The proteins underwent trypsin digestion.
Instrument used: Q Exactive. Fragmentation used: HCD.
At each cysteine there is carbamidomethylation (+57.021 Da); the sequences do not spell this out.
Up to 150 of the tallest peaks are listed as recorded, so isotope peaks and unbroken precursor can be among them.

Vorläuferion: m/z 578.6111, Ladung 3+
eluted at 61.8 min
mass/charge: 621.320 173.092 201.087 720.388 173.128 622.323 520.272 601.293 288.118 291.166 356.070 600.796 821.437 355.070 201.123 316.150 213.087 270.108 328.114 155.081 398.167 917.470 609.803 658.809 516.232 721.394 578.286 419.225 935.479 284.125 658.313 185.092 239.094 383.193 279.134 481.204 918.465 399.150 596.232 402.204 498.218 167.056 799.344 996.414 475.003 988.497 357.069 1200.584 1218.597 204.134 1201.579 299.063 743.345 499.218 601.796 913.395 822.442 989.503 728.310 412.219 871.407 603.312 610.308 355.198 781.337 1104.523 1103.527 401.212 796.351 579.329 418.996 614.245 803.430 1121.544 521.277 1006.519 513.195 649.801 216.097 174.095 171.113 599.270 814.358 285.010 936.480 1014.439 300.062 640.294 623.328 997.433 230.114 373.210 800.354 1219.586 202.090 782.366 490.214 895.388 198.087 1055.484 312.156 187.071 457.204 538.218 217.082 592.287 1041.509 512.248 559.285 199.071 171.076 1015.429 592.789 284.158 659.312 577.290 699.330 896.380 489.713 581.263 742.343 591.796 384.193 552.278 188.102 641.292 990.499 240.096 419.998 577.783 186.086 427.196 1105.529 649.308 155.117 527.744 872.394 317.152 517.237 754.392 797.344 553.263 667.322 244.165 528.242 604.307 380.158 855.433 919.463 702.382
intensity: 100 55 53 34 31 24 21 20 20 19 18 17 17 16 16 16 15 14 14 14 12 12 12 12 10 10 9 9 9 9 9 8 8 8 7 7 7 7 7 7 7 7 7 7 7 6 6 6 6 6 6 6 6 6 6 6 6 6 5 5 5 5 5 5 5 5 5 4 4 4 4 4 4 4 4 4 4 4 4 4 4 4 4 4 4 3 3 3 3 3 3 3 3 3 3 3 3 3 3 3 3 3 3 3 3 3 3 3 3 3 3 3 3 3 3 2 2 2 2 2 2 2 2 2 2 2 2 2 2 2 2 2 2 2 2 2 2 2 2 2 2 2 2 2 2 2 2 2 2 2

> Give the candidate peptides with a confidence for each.
  AESIDPDANTVTTQSGK (99%)

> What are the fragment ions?
y2 204.13
y3 291.17
y4 419.23
y5 520.27
y6 621.32
y7 720.39
y8 821.44
y9 935.48
y10 1006.52
y11 1121.54
y12 1218.60
y12++ 609.80
y13++ 667.32
b2 201.09
b3 288.12
b5 516.23
b7 728.31
b8 799.34
b9 913.40
b10 1014.44
y4-H2O 401.21
y6-H2O 603.31
y7-H2O 702.38
y8-H2O 803.43
y9-H2O 917.47
y11-H2O 1103.53
y11-NH3 1104.52
y12-H2O 1200.58
y12-H2O++ 600.80
y12-NH3++ 601.29
y13-H2O++ 658.31
y13-NH3++ 658.81
b3-H2O 270.11
b4-H2O 383.19
b5-H2O 498.22
b8-H2O 781.34
a2 173.09
SI-CO internal 173.13
DP-CO internal 185.09
AN internal 186.09
DA internal 187.07
NT-CO internal 188.10
NT-H2O internal 198.09
ES-H2O internal 199.07
SI internal 201.12
DP internal 213.09
NT internal 216.10
ES internal 217.08
TQ internal 230.11
PDA internal 284.13
SID internal 316.15
DPD internal 328.11
PDAN internal 398.17
DPDA internal 399.15
PDANT internal 499.22
a2 isotope 174.10
b2 isotope 202.09
SID internal isotope 317.15
b4-H2O isotope 384.19
b5 isotope 517.24
y5 isotope 521.28
y12-NH3++ isotope 601.80
y12++ isotope 610.31
y6 isotope 622.32
y6 2nd isotope 623.33
y13-NH3++ isotope 659.31
y7 isotope 721.39
b8 isotope 800.35
y8 isotope 822.44
y9 isotope 936.48
y11-NH3 isotope 1105.53
y12-H2O isotope 1201.58

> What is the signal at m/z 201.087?
m/z 201.087 is b2: the first 2 residues (AE), charge 1+.